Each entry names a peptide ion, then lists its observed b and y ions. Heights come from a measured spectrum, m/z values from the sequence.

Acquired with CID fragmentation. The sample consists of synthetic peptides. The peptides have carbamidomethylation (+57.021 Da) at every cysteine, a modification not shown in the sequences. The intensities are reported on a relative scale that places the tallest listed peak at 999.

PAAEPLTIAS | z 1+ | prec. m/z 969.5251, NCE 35
369.1768 130 b4
466.2296 40 b5
579.3137 170 b6
601.3555 340 y6
680.3614 220 b7
730.3981 50 y7
793.4454 709 b8
801.4352 30 y8
864.4825 999 b9

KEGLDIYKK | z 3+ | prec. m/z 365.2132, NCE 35
219.6392 83 y3(2+)
275.2078 42 y2
276.1812 999 y4(2+)
333.6947 83 y5(2+)
418.7475 125 y7(2+)
438.2711 291 y3
474.2635 458 b8(2+)
483.2687 291 y8(2+)
543.2773 416 b5
551.3552 42 y4

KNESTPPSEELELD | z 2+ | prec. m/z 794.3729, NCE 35
247.1288 30 y2
372.1878 10 b3
376.1714 20 y3
459.2198 20 b4
489.2555 20 y4
560.2675 639 b5
618.2981 30 y5
657.3203 30 b6
671.3121 140 b12(2+)
727.8541 430 b13(2+)
747.3407 20 y6
754.3730 20 b7
841.4050 30 b8
931.4255 30 y8
970.4476 60 b9
1028.4783 999 y9
1099.4902 60 b10
1129.5259 30 y10
1212.5742 110 b11
1216.5580 20 y11
1341.6168 180 b12

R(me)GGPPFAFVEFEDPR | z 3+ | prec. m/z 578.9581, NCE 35
175.1190 20 y1
228.1455 10 b2
240.1399 20 b5(2+)
258.6243 20 y4(2+)
272.1717 480 y2
285.1670 30 b3
313.6741 30 b6(2+)
332.1585 40 y5(2+)
349.1927 110 b7(2+)
382.2197 30 b4
387.1987 300 y3
396.6798 90 y6(2+)
422.7269 350 b8(2+)
446.2140 110 y7(2+)
472.2610 999 b9(2+)
479.2725 50 b5
516.2413 410 y4
519.7482 120 y8(2+)
536.7823 899 b10(2+)
555.2667 140 y9(2+)
610.3166 589 b11(2+)
626.3409 60 b6
628.8010 30 y10(2+)
663.3097 460 y5
674.8379 500 b12(2+)
677.3273 50 y11(2+)
697.3780 190 b7
725.8537 60 y12(2+)
732.3513 739 b13(2+)
754.3644 210 y13(2+)
780.8777 60 b14(2+)
782.8752 190 y14(2+)
792.3522 500 y6
844.4464 230 b8
891.4207 100 y7
943.5148 80 b9
1038.4891 30 y8
1072.5575 40 b10

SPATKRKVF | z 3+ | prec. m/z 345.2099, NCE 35
166.0863 57 y1
185.0921 94 b2
265.1547 38 y2
339.2265 792 y5(2+)
389.7503 94 y6(2+)
425.2689 999 y7(2+)
434.7718 75 b8(2+)
473.7953 566 y8(2+)

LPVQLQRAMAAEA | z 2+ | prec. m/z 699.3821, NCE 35
211.1441 10 b2
219.0975 30 y2
290.1347 50 y3
310.2125 40 b3
360.1789 20 y7(2+)
361.1718 60 y4
418.2610 20 b7(2+)
424.2082 30 y8(2+)
438.2711 90 b4
453.7796 60 b8(2+)
480.7502 50 y9(2+)
492.2122 70 y5
519.2999 80 b9(2+)
544.7795 40 y10(2+)
551.3552 120 b5
554.8184 320 b10(2+)
563.2494 60 y6
590.3370 579 b11(2+)
594.3137 150 y11(2+)
642.8401 549 y12(2+)
654.8583 999 b12(2+)
679.4138 90 b6
719.3505 110 y7
835.5148 90 b7
847.4091 150 y8
906.5519 140 b8
960.4931 340 y9
1037.5924 360 b9
1088.5518 140 y10
1108.6295 250 b10
1179.6666 250 b11
1187.6201 60 y11

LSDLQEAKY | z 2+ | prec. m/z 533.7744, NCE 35
182.0812 464 y1
201.1234 268 b2
310.1761 392 y2
316.1503 500 b3
381.2133 321 y3
429.2344 392 b4
433.7163 107 y7(2+)
443.2375 214 b8(2+)
477.2324 54 y8(2+)
510.2558 571 y4
557.2930 321 b5
638.3144 642 y5
686.3356 232 b6
751.3985 303 y6
757.3727 678 b7
866.4254 999 y7
885.4677 731 b8
953.4575 339 y8